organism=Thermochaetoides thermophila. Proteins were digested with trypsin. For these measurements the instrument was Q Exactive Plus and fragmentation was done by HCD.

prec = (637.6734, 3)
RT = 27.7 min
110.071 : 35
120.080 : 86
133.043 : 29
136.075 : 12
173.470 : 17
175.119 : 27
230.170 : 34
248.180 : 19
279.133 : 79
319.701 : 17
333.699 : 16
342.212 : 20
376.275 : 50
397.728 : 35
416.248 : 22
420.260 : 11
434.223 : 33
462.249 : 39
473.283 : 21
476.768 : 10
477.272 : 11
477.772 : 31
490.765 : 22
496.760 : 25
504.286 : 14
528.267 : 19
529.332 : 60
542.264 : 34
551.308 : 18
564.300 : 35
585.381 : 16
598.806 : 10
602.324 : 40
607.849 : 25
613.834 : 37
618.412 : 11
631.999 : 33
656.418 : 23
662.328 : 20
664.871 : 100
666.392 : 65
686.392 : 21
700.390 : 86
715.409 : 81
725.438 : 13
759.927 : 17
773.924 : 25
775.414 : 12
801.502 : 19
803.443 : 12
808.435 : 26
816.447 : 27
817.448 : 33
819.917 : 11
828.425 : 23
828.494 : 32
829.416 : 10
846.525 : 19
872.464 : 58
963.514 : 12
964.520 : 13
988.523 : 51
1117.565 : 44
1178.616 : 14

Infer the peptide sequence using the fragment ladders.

Neutral mass 1909.998 Da (precursor m/z 637.6734, 3+).

y ions read from the C-terminal end; the starting point is water plus a proton (19.018):
y1 175.119: +156.101 = R
y? 473.283: +298.164 = an unassigned stretch
y? 602.324: +129.041 = E
y? 715.409: +113.085 = L/I
y? 828.494: +113.085 = L/I
y? 988.523: +160.029 = C(+57.02)
y? 1117.565: +129.042 = E
Remaining mass between the last y ion and MH+: 793.44 = an unassigned stretch

b series, read from the N-terminus, starting from a proton (1.007):
b1 416.248: +415.241 = W with the terminal +229.16
b2 529.332: +113.084 = L/I
b3 666.392: +137.060 = H

The complement of y 1117.565 lies 128.06 from b 666.392: Q

Result: (tmt)-WLHQEC(cam)LLE<298.164>R, incomplete where a mass is shown. Any L could be I.

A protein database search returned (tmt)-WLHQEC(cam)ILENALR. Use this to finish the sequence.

Gap 298.164 -> NAL (298.164)
Whole peptide: calculated 1910.004 Da, measured 1909.998.

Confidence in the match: confident
Matched peaks:
y(6)	715.41
b(3)	666.39
b(2)	529.33
y(8)	988.52
y(9)	1117.57
y(5)	602.32
b(5)^2	462.25
Imm-H	110.07
b(4)^2	397.73
whole tag	230.17
b(6)^2	542.26
precursor-17^3	632.00
y(7)	828.49
Imm-C(cam)	133.04
y(1)	175.12
b(1)	416.25
y(4)	473.28
y(3)-17	342.21
b(3)^2	333.70
b(7)^2	598.81